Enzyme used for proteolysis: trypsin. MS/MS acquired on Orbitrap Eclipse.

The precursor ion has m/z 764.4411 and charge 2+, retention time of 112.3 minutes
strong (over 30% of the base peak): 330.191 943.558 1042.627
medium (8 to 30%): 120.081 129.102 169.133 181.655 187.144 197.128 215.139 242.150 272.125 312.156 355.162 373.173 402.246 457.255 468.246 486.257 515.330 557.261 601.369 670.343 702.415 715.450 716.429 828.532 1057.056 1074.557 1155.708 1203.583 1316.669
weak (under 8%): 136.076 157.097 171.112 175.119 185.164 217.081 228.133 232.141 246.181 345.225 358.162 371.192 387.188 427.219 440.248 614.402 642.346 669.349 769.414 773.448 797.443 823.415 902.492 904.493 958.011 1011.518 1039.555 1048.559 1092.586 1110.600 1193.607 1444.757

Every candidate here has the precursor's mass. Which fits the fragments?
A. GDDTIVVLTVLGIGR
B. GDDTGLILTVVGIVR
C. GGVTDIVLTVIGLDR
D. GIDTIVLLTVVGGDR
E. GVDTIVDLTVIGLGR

Best fit: E
Per candidate, the matched b and y ions number 8 for A, 1 for B, 3 for C, 3 for D and 15 for E.

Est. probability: 0.99
Matched peaks: y10 (1042.63); y9 (943.56); y8 (828.53); y7 (715.45); a2 (129.10); b4 (373.17); b4-H2O (355.16); y4 (402.25); y11 (1155.71); b5-H2O (468.25); b5 (486.26); y5 (515.33); internal TI-CO (187.14); internal TI (215.14); internal TI-H2O (197.13); b3 (272.13); y6 (614.40); internal DT (217.08); y1 (175.12); b2 (157.10); y2 (232.14); internal IG (171.11); internal GLG (228.13); y3 (345.23)